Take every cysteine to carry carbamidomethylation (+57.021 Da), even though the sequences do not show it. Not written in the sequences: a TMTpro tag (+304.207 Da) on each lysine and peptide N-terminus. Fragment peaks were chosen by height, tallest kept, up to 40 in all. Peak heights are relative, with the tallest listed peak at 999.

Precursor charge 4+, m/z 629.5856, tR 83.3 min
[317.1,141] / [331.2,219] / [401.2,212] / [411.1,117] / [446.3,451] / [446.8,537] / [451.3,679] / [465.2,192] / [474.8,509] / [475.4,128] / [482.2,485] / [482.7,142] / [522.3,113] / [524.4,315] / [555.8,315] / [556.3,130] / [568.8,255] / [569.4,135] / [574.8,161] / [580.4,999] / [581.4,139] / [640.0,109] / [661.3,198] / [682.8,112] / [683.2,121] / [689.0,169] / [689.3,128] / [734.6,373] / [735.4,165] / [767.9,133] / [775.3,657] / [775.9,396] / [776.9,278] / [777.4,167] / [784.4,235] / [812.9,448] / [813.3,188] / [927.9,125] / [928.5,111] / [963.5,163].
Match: CPVCAAFEQTVGPTLEK
Match probability: 0.99
Modifications: only the fixed ones | Calculated monoisotopic mass: 2514.3108 Da | Precursor mass error: +1.0 ppm | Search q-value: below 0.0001 | Protein match: Putative membrane protein (KY5_2045, A0A291Q6F1) | Species: Streptomyces formicae | Order not shown by the fragments: P2-V3, C4-A6, F7-Q9, P13-L15
Peak labels: 446.3 [y5(2+)], 451.3 [y1], 465.2 [b1], 474.8 [y6(2+)], 524.4 [y7(2+)], 574.8 [y8(2+)], 580.4 [y2], 581.4 [y2 13C], 661.3 [b3], 734.6 [b10(2+)], 767.9 [y11-H2O(2+)], 775.3 [b11-H2O(2+)], 777.4 [y11(2+) or y4-NH3], 784.4 [b11(2+)], 813.3 [b12(2+)], 927.9 [y14(2+)], 963.5 [b6]

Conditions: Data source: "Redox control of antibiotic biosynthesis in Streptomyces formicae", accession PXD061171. The sample comes from Streptomyces formicae. The proteins underwent trypsin digestion. Spectra were recorded on Orbitrap Eclipse using CID fragmentation. MS2 resolution: low (0.5 m/z tolerance).